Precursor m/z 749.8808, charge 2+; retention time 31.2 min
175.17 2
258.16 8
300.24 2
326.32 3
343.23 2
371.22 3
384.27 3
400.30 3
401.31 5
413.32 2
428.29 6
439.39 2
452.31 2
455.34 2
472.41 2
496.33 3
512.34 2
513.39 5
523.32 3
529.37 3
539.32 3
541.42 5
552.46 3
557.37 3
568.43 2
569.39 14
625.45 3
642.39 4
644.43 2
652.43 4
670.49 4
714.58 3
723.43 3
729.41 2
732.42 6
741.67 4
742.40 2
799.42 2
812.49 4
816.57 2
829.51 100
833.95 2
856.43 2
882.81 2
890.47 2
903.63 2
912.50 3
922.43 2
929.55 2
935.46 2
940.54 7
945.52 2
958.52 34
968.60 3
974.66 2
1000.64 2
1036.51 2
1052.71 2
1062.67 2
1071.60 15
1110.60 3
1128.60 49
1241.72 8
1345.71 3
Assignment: GAELGLEPYPAPER
Confidence: firm, 99%
Could also be: n/a
Theoretical neutral mass: 1497.7464 Da
Precursor mass error: +0.5 ppm
Matched intensity: 76%
Backbone bonds with an ion: 10 of 13
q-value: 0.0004
Fragment ions: 175.17 = y1; 258.16 = b3; 343.23 = a4; 371.22 = b4; 384.27 = y3-NH3; 400.30 = a5; 401.31 = y3; 428.29 = b5; 455.34 = y4-NH3; 472.41 = y4; 513.39 = a6; 523.32 = b6-H2O; 541.42 = b6; 569.39 = y5; 642.39 = a7; 652.43 = b7-H2O; 670.49 = b7; 732.42 = y6; 812.49 = y7-NH3; 829.51 = y7; 912.50 = b9-H2O; 940.54 = y8-H2O; 958.52 = y8; 1071.60 = y9; 1110.60 = y10-H2O; 1128.60 = y10; 1241.72 = y11

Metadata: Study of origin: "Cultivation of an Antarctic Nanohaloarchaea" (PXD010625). Sample conditions: run type: fraction series; organism: Candidatus Nanohaloarchaeum antarcticus with Halorubrum lacusprofundi (enrichment co-culture); material: cells (whole cell protein extract); extract: SDS-PAGE gel slice, in-gel trypsin digest; fraction: gel slice below 52 kDa. The protein sample was treated with trypsin for digestion. The spectra were recorded on Orbitrap Fusion Lumos. Low-resolution MS/MS; allow 0.5 m/z on fragment masses.